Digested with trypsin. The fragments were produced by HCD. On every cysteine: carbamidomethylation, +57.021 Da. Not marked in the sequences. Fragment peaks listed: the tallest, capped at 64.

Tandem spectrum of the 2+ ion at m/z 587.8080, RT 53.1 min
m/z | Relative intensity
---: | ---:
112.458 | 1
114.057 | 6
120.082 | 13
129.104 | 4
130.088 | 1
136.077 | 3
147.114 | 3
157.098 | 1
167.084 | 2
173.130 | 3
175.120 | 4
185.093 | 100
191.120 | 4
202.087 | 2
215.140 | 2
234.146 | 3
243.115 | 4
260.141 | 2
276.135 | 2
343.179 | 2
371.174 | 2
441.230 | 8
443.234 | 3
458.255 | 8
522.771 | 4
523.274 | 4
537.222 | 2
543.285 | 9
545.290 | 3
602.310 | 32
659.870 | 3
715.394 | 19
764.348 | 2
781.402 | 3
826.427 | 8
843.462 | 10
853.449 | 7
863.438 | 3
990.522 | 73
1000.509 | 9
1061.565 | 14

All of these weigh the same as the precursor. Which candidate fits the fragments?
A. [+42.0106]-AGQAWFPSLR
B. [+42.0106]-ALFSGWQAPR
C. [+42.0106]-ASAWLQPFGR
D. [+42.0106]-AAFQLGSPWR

D

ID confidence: 99%
Interpreted peaks: 175.120 y1, 458.255 y3, 545.290 y4, 602.310 y5, 715.394 y6, 843.462 y7, 990.522 y8, 1061.565 y9, 114.057 b1, 185.093 b2, 441.230 y3-NH3, 826.427 y7-NH3, 522.771 y9-NH3^2+, 167.084 b2-H2O, 157.098 a2, 276.135 internal FQ, 371.174 internal SPW, 120.082 F immonium, 523.274 y9-NH3^2+ isotope